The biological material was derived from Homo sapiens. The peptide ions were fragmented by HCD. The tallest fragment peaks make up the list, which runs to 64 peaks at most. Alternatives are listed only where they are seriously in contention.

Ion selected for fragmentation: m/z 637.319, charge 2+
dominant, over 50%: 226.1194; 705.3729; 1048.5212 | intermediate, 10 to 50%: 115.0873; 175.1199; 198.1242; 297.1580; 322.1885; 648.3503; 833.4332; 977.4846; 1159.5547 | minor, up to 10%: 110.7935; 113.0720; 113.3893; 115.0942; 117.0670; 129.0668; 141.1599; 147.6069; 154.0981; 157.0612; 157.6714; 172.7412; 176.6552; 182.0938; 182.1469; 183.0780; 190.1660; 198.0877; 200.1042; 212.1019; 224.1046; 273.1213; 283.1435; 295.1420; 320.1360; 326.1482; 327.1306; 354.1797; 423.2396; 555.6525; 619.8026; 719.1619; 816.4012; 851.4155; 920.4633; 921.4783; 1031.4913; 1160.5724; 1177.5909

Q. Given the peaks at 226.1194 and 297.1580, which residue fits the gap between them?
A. They sit 71.0386 apart, and that matches alanine (A) (residue mass 71.0371).

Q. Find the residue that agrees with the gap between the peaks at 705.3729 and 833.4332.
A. The spacing of 128.0603 matches glutamine (Q), whose residue mass is 128.0586.

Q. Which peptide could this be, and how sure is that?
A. PQAGSQGPQTFR [0.99]

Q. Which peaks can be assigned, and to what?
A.
129.0668: internal-AG
175.1199: y1
198.1242: a2
200.1042: internal-QA
226.1194: b2
273.1213: internal-GSQ
283.1435: internal-QGP
297.1580: b3
322.1885: y2
354.1797: b4
423.2396: y3
648.3503: y5
705.3729: y6
816.4012: y7-17
833.4332: y7
920.4633: y8
977.4846: y9
1031.4913: y10-17
1048.5212: y10
1159.5547: y11-17

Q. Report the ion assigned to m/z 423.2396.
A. The m/z 423.2396 peak is y3, meaning the last 3 residues (TFR), charge 1+.

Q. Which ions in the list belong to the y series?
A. y1, y2, y3, y5, y6, y7, y8, y9 and y10.